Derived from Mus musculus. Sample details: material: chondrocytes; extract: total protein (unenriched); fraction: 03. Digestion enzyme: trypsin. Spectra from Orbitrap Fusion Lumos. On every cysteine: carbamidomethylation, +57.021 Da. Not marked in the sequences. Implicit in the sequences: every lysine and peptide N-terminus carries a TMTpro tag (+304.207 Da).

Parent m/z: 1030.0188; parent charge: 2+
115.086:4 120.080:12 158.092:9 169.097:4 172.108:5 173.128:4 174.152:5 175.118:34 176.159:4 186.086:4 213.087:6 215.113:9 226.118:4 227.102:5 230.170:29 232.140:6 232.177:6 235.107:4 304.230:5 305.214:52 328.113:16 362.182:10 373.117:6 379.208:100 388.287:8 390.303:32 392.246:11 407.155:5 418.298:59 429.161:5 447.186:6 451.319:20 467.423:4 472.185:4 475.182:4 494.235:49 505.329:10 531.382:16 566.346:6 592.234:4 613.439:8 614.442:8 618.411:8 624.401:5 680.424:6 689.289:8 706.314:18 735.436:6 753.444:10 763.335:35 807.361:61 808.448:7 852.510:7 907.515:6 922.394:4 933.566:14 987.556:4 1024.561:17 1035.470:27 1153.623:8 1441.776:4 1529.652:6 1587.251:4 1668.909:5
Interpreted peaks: imm(F) (120.080); y1-NH3 (158.092); y1 (175.118); int(PD) (213.087); y2-NH3 (215.113); y2 (232.140); tag ion (305.214); int(PDD) (328.113); y3-NH3 (362.182); y3 (379.208); a1 (390.303); int(SGFD) (407.155); b1 (418.298); int(DTPD) (429.161); int(PDDF) (475.182); y4 (494.235); b2 (531.382); y5-NH3 (592.234); b3 (618.411); y6-NH3 (689.289); y6 (706.314); y7 (807.361); y8 (922.394); b7 (1024.561); y9 (1035.470)
Putative IDs:
1. LLSSGFDIDTPDDFGR (0.99)
Modifications: only the fixed ones
Theoretical neutral mass: 2058.0230 Da
Explained intensity: 66%
Protein's organism: Mus musculus
Measured neutral mass: 2058.023 Da
Order not shown by the fragments: S4-D7, P11-D12